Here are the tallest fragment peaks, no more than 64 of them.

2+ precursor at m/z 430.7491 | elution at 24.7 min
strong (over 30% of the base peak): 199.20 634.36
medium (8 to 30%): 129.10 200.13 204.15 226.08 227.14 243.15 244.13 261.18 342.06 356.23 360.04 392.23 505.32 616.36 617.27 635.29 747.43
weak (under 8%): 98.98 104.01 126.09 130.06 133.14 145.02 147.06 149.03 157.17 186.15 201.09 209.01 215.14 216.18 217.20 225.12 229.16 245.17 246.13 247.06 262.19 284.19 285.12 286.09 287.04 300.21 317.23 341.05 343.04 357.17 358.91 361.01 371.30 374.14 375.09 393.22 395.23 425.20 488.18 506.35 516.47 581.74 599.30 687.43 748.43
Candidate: LIELMNK [confident, 98%]
Modifications: none
Molecular formula: C38H69N9O11S
Backbone bonds with an ion: 6 of 6
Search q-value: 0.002
Protein: Dihydropteroate synthase DHPS (Ccel_2473, B8I636)
Protein's organism: Ruminiclostridium cellulolyticum
Observed mass: 859.484 Da
Order taken from the database: none
Annotation: y1 at 147.06, y2 at 261.18, y3 at 392.23, y4 at 505.32, y5 at 634.36, y6 at 747.43, b2 at 227.14, b3 at 356.23, y1-H2O at 129.10, y2-H2O at 243.15, y5-H2O at 616.36, a2 at 199.20, immonium M at 104.01, y3 isotope at 393.22, y4 isotope at 506.35, y5 isotope at 635.29, y6 isotope at 748.43

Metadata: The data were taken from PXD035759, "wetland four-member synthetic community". Cell pellets lysed in SDS/DTT buffer at 60 °C, TCA/acetone precipitation, filter-aided sample preparation with Trypsin/LysC digestion; 2D-LC-MS/MS, label-free, on an Orbitrap instrument. Experimental condition: organism: Ruminiclostridium cellulolyticum + Desulfovibrio vulgaris + Methanospirillum hungatei + Methanosaeta concilii; strain: H10 + Hildenborough + JF-1 + GP6; material: cells (quad-culture cell pellet); medium: modified VM medium with 10 g/L cellulose. The digestion used trypsin. Instrument: LTQ Orbitrap Elite, HCD. Fragment masses are of low resolution, good to about 0.5 m/z.